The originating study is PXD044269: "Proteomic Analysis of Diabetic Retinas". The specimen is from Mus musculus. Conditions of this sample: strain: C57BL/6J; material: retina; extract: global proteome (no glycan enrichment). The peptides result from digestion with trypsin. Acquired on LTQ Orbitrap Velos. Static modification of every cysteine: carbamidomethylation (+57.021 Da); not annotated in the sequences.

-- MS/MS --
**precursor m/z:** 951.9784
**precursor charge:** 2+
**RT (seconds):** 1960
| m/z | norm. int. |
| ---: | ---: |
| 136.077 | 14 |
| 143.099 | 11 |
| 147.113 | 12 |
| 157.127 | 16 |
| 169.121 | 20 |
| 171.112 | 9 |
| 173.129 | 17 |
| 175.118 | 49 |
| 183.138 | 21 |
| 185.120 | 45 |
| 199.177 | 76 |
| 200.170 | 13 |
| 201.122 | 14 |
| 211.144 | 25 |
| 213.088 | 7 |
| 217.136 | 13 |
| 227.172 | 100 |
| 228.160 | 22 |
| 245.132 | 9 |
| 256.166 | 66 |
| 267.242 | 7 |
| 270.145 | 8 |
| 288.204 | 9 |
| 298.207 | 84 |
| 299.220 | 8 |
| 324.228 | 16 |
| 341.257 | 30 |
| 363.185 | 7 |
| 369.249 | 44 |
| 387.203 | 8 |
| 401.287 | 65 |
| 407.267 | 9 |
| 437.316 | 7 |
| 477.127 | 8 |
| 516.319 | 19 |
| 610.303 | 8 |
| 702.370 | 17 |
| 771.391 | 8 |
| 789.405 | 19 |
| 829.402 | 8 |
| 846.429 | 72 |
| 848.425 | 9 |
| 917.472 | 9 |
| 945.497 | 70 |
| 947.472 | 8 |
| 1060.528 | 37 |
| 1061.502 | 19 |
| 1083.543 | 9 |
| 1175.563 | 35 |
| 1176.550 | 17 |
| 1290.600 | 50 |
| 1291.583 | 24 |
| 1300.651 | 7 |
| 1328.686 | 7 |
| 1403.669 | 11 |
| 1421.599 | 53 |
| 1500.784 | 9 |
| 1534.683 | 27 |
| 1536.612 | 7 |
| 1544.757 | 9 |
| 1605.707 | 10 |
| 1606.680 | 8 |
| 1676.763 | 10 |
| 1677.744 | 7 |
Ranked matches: {"LLAALMDDDVGSGEDLLR": "very strong"}
Elemental formula: C80H135N21O30S
Mass error: +0.9 ppm
Intensity explained: 67%
Bond coverage: 15 of 17
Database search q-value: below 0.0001
Protein match: Talin-2 (Tln2, Q71LX4)
Position in protein: 597-614
Protein's organism: Mus musculus
Order not shown by the fragments: G13-E14
Annotated peaks: 227.172 [b2]; 298.207 [b3]; 199.177 [a2]; 846.429 [y8]; 945.497 [y9]; 256.166 [internal LAA]; 401.287 [y3]; 1421.599 [y13]; 1290.600 [y12]; 175.118 [y1]; 369.249 [b4]; 1060.528 [y10]; 1175.563 [y11]; 341.257 [a4]; 1534.683 [y14]; 516.319 [y4]; 789.405 [y7]; 702.370 [y6]; 217.136 [internal LM-CO]; 1676.763 [y16]; 288.204 [y2]; 245.132 [internal LM]; 387.203 [internal AALM]; 829.402 [y8-NH3]; 477.127 [internal MDDD]; 771.391 [y7-H2O]